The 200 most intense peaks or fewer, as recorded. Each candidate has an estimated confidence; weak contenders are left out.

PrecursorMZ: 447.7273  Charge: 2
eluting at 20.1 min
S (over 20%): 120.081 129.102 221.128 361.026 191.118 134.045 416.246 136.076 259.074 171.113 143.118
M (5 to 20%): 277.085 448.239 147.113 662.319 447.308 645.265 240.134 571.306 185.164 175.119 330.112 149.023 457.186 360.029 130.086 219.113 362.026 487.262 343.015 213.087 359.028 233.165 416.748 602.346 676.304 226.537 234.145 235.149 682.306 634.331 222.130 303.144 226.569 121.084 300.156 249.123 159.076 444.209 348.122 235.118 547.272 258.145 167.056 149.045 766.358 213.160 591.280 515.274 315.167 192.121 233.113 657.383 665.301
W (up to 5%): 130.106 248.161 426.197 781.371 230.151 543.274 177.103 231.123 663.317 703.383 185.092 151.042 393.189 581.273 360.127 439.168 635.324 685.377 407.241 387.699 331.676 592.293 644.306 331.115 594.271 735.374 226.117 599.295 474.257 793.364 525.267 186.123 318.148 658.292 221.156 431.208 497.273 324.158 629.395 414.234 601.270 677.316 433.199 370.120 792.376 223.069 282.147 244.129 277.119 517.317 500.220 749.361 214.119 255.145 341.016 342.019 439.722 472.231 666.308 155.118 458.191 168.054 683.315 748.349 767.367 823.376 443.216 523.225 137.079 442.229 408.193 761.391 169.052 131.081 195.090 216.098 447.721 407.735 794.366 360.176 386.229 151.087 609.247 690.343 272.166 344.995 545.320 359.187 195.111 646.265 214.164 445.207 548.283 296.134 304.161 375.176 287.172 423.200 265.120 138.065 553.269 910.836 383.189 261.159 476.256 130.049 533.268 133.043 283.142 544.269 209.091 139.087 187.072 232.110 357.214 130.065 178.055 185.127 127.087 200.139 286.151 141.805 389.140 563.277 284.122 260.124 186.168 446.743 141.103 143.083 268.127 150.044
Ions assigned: y2 (303.144), y4 (523.225), y5 (594.271), y6 (665.301), y7 (766.358), b2 (230.151), y7-H2O (748.349), immonium F (120.081), immonium Y (136.076), immonium F iso1 (121.084), immonium Y iso1 (137.079), y6 iso1 (666.308), y7 iso1 (767.367)
Leading candidate: KTAAYGHF
P(correct): 45%
Other candidates: n/a

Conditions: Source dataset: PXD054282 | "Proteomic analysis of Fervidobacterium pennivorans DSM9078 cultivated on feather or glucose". The sample derives from Fervidobacterium pennivorans DSM 9078. Sample conditions: strain: DSM 9078; genome: CP003260. The protease used was trypsin. Run on Orbitrap Exploris 480.